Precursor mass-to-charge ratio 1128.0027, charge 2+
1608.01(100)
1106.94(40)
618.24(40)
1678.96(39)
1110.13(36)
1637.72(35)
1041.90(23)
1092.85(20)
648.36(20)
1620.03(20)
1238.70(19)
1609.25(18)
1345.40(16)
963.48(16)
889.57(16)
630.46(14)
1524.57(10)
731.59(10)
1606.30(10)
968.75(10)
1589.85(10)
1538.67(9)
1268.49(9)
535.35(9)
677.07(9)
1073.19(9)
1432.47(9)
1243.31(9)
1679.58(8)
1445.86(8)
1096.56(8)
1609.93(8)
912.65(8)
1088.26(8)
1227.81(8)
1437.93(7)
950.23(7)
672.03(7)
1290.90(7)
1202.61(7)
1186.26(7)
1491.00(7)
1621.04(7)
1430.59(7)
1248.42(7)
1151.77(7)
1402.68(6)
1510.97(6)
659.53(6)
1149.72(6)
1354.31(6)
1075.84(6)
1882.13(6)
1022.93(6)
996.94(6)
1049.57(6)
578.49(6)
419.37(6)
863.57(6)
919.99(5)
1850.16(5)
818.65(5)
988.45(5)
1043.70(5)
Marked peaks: no ion series assigned
Possible identities: not identified
Measured neutral mass: 2253.991 Da

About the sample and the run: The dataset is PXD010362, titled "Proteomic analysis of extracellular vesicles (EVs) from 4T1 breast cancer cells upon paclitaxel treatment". The sample comes from Mus musculus. Experimental condition: strain: 4T1; material: extracellular vesicles; treatment: vehicle (cremophor); time: 72 h; medium: EV-depleted medium with 5% FBS. Acquisition was done on LTQ Orbitrap Elite. The fragment scans are low resolution (about ±0.5 m/z).